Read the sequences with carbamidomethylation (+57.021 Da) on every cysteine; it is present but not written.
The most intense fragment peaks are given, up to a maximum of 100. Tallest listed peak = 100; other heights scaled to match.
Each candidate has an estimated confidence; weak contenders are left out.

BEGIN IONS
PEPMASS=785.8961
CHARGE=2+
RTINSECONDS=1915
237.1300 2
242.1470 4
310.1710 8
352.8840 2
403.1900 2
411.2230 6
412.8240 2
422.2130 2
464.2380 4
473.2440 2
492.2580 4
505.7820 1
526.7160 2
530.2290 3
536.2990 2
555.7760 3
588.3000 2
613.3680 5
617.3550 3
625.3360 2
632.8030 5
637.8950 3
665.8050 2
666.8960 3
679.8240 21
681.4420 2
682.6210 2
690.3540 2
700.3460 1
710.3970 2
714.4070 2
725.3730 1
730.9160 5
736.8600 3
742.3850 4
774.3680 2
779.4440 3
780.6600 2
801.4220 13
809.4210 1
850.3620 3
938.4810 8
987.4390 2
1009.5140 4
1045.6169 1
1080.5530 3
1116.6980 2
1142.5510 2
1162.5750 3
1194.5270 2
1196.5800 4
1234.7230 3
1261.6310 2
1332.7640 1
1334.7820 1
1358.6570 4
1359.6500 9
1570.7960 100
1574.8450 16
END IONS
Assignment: VIYDAAHSFGVTYK (confident)
Chemical formula: C74H107N17O21
Calculated monoisotopic mass: 1569.7827 Da
Mass error: -3.2 ppm
Matched intensity: 56%
Cleavages seen: 7 of 13
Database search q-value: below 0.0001
Source protein: DegT/DnrJ/EryC1/StrS aminotransferase (Fjoh_0323, A5FN57)
Species: Flavobacterium johnsoniae
Assigned peaks:
  1570.7960 parent
  679.8240 y12(2+)
  801.4220 y7
  310.1710 y2
  938.4810 y8
  411.2230 y3
  1358.6570 y12
  1009.5140 y9
  1080.5530 y10
  1261.6310 b12
  1142.5510 b11-H2O
  473.2440 b4-H2O

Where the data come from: The sample is from Flavobacterium johnsoniae. Proteins were digested with trypsin. The spectra were recorded on timsTOF Pro.